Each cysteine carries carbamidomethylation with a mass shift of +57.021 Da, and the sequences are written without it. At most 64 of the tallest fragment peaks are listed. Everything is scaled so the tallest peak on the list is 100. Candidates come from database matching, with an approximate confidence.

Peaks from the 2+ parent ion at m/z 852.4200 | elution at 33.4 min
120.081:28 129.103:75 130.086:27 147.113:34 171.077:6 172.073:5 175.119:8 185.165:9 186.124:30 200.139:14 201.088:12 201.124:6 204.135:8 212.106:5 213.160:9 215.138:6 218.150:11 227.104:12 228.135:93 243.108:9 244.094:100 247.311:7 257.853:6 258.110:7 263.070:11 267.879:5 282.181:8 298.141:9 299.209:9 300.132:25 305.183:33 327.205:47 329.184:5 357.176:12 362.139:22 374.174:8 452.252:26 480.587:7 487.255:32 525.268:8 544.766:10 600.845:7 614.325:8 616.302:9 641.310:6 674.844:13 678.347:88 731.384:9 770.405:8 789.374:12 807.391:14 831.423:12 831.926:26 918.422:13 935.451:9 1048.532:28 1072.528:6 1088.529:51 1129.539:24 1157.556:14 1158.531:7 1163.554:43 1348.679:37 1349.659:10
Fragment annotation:
y1 +K	147.113
y2 +A	218.150
y3 +S	305.183
y4 +F	452.252
y6 +PE	678.347
y7 +E	807.391
y8 +Q	935.451
y9 +L	1048.532
y10 +D	1163.554
y12 +GK	1348.679
y12²⁺	674.844
y13²⁺ +L	731.384
y1-H2O	129.103
y1-NH3	130.086
y2-H2O	200.139
y2-NH3	201.124
y7-H2O	789.374
y8-NH3	918.422
int. LGK	299.209
int. DLQ	357.176
int. PEF	374.174
Imm-F	120.081
Peptide: (ac)-AELGKDLQEPEFSAK, very likely
Formula: C75H118N18O27
Calculated monoisotopic mass: 1702.8414 Da
Error: -9.3 ppm
Share of listed intensity explained: 44%
From protein: Histamine N-methyltransferase (HNMT, P50135)
Species: Homo sapiens
Precursor neutral mass: 1702.825 Da

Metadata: The specimen is from Homo sapiens. The sample: material: lung tissue; clinical group: adjacent non-tumor lung; method: label-free LC-MS/MS, Q Exactive, basic reversed-phase fractionation; fraction: bRPLC fraction 04. Protease: trypsin. Fragmented using HCD.